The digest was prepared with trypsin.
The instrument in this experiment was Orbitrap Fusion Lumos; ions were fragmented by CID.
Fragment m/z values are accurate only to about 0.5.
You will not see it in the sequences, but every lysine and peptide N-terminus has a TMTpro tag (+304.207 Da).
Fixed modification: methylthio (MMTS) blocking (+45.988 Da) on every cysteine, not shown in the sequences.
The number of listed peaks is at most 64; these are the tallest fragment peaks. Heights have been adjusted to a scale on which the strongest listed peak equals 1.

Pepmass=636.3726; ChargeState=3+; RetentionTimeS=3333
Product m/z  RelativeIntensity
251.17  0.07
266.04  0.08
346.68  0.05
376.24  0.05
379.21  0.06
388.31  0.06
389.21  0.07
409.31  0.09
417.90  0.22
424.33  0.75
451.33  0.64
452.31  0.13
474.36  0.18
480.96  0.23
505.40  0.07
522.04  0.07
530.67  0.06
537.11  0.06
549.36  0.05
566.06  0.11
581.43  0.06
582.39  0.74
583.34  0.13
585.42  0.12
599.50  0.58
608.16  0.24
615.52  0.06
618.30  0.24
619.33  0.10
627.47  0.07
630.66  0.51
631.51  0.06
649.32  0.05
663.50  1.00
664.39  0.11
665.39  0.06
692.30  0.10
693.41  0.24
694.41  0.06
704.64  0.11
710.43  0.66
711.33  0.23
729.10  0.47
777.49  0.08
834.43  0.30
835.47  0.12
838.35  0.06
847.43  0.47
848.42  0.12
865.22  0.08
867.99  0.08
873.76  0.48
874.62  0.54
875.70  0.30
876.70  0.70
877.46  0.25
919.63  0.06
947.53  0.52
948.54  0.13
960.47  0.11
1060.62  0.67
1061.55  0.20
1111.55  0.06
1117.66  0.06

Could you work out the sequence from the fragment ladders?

A precursor at m/z 636.3726 with charge 3+ means a neutral mass of 1906.096 Da.

y ions: C-terminus first, starting mass water plus a proton (19.018):
y1 451.33: +432.31 = K(+304.21)
y2 582.39: +131.06 = M
y3 710.43: +128.04 = Q
y4 847.43: +137.00 = H
y5 960.47: +113.04 = L/I
Whole peptide (MH+) minus the last y ion: 946.63 = a gap that this step does not resolve

Reading from the N-terminal end, the b series starts at a proton (1.007):
b1 376.24: +375.23 = A with the terminal +304.21
b 777.49: +401.25 = a gap that this step does not resolve
b 834.43: +56.94 = G
b 947.53: +113.10 = L/I
b 1060.62: +113.09 = L/I

Sequence with mass gaps: A{401.25}GLLHQMK. Any L could be I.

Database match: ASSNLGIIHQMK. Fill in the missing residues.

- SSNL: calculated 401.191, observed 401.25
Whole peptide: calculated 1906.096 Da, measured 1906.096.

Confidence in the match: 0.99
Annotated peaks: y1 +K 451.33 | y2 +M 582.39 | y3 +Q 710.43 | y4 +H 847.43 | y4 2+ 424.33 | y5 +I 960.47 | y5 2+ 480.96 | y7 2+ +GI 566.06 | b1 +A 376.24 | b5 777.49 | b6 +G 834.43 | b6 2+ 417.90 | b7 +I 947.53 | b7 2+ 474.36 | b8 +I 1060.62 | b9 2+ +H 599.50 | b10 2+ +Q 663.50 | b11 2+ +M 729.10 | y3-NH3 693.41 | prec-H2O 3+ 630.66 | y1 isotope 452.31 | y2 isotope 583.34 | y3-NH3 isotope 694.41 | y3 isotope 711.33 | b6 isotope 835.47 | y4 isotope 848.42 | b7 isotope 948.54 | b8 isotope 1061.55